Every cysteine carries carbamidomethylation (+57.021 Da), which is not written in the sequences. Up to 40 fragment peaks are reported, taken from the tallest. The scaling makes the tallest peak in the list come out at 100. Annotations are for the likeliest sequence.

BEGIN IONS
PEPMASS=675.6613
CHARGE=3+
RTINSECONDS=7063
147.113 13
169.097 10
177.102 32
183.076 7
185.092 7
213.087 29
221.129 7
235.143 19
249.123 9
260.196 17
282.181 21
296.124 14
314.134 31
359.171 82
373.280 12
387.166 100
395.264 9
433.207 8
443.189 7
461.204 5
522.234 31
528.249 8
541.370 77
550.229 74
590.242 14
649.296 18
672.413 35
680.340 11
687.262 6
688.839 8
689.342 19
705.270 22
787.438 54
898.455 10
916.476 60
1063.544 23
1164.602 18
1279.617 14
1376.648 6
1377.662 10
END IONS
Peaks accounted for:
147.11 → y1
260.20 → y2
373.28 → y3
541.37 → y5
672.41 → y6
787.44 → y7
916.48 → y8
1063.54 → y9
1164.60 → y10
1279.62 → y11
688.84 → y12++
183.08 → b2
387.17 → b4
550.23 → b5
649.30 → b6
359.17 → a4
522.23 → a5
169.10 → int. PA
185.09 → int. PD-CO
213.09 → int. PD
221.13 → int. TF-CO
249.12 → int. TF
282.18 → int. PAL
296.12 → int. PDT-H2O
314.13 → int. PDT
395.26 → int. PALL
461.20 → int. PDTF
590.24 → int. PDTFE
705.27 → int. PDTFED
Likeliest peptide: (pyro)-EAGFYVPDTFEDMPALLK [75%]; or something unlisted [25%]
Precursor neutral mass: 2023.962 Da

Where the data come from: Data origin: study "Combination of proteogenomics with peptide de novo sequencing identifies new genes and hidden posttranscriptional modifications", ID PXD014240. Sample species: Sordaria macrospora. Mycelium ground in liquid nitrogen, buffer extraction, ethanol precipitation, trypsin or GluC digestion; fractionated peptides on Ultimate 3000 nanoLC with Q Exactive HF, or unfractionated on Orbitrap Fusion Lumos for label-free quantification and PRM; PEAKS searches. Experimental condition: strain: R19027 (wild type); genotype: wild type; genome: PRJNA391581; material: mycelium; time: 7 days; medium: BMM liquid medium; method: trypsin digestion, pH 8. Proteolysis was carried out with trypsin.